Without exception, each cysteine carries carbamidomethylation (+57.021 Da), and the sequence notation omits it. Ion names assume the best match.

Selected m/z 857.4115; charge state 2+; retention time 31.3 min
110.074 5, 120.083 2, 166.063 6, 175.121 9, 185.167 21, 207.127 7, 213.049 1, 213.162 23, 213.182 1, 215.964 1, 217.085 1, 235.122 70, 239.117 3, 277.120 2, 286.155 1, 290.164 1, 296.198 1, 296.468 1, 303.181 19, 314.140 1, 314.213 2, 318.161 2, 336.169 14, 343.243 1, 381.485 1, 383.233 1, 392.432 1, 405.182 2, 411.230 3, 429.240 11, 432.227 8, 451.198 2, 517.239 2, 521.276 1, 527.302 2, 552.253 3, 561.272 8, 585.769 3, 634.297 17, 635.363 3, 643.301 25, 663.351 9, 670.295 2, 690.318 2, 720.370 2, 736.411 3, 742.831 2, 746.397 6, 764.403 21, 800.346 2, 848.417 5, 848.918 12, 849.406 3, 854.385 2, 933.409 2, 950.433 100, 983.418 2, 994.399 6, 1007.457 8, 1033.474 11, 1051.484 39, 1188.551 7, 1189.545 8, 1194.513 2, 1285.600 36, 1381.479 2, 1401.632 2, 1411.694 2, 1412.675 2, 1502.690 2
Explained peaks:
- y1 +R, 175.121
- y2 +Q, 303.181
- y3 +E, 432.227
- y4 +E, 561.272
- y5 +E, 690.318
- y7 +PY, 950.433
- y8 +T, 1051.484
- y9 +H, 1188.551
- y10 +P, 1285.600
- y10^2, 643.301
- b2 +VL, 213.162
- b3 +T, 314.213
- b4 +D, 429.240
- b6 +PH, 663.351
- b7 +T, 764.403
- y2-17, 286.155
- y7-17, 933.409
- y8-18, 1033.474
- y8-18^2, 517.239
- y9-18^2, 585.769
- y10-18^2, 634.297
- y12-17^2, 742.831
- b3-18, 296.198
- b4-18, 411.230
- b7-18, 746.397
- a2, 185.167
- a6, 635.363
- a7, 736.411
- precursor-18^2, 848.417
- precursor-17^2, 848.918
- int PH-28, 207.127
- int TD, 217.085
- int PH, 235.122
- int HT, 239.117
- int TDP, 314.140
- int PHT-18, 318.161
- int PHT, 336.169
- int TDPH, 451.198
- H immonium, 110.074
- y9 iso1, 1189.545
Proposed peptide: VLTDPHTPYEEEQR
How sure: 99%
PTMs: none
Elemental formula: C74H112N20O27
Mass error: +4.6 ppm
Matched intensity: 89%
Taxon: Homo sapiens

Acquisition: Derived from Homo sapiens. Fragmentation = HCD.